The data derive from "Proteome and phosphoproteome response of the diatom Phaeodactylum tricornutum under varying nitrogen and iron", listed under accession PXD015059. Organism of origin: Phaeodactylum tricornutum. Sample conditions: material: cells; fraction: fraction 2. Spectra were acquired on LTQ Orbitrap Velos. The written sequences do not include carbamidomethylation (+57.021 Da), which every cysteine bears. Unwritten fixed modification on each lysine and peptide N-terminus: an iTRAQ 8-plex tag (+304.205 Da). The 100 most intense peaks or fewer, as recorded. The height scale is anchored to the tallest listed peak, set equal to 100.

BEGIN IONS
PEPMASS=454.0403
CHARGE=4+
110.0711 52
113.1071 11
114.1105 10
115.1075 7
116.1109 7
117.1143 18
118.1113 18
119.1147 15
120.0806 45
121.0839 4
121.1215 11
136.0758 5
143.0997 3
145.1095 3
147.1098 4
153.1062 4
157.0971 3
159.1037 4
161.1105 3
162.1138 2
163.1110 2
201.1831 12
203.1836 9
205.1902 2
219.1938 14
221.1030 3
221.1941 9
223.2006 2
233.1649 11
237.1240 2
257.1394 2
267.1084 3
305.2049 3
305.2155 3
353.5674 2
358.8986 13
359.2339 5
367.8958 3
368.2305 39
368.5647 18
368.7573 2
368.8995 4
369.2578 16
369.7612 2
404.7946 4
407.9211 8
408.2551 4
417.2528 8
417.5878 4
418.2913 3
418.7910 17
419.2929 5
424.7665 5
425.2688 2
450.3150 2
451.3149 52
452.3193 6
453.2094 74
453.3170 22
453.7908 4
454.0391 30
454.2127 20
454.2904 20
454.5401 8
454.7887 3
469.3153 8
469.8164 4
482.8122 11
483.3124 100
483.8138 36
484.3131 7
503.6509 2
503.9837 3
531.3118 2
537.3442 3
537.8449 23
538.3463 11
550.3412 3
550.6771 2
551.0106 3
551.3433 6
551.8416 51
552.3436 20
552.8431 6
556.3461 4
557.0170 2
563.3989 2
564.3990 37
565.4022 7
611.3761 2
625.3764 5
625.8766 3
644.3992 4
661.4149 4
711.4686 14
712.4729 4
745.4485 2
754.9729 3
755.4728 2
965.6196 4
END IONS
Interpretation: KVEHFIK [high, 99%]
Modifications: only the fixed ones; Chemical formula: C64[13C]21H141N20[15N]3O19; Mass error: -3.8 ppm; Bonds covered: 6 of 6
What each peak is: 110.0711 = H immonium; 113.1071 = reporter; 114.1105 = reporter; 115.1075 = reporter; 116.1109 = reporter; 117.1143 = reporter; 118.1113 = reporter; 119.1147 = reporter; 121.1215 = reporter; 267.1084 = internal EH; 305.2155 = whole tag; 368.2305 = b(4)^3; 368.5647 = b(4)^3 13C; 368.8995 = b(4)^3 13C2; 369.2578 = b(1)^2; 369.7612 = b(1)^2 13C; 417.2528 = b(5)^3; 417.5878 = b(5)^3 13C; 418.7910 = b(2)^2; 419.2929 = b(2)^2 13C; 424.7665 = y(4)^2; 425.2688 = y(4)^2 13C; 451.3149 = y(1); 452.3193 = y(1) 13C; 454.0391 = prec^4; 454.2904 = prec^4 13C; 454.5401 = prec^4 13C2; 454.7887 = prec^4 13C3; 483.3124 = b(3)^2; 483.8138 = b(3)^2 13C; 484.3131 = b(3)^2 13C2; 551.8416 = b(4)^2; 552.3436 = b(4)^2 13C; 552.8431 = b(4)^2 13C2; 564.3990 = y(2); 565.4022 = y(2) 13C; 625.3764 = b(5)^2; 625.8766 = b(5)^2 13C; 711.4686 = y(3); 712.4729 = y(3) 13C; 965.6196 = b(3)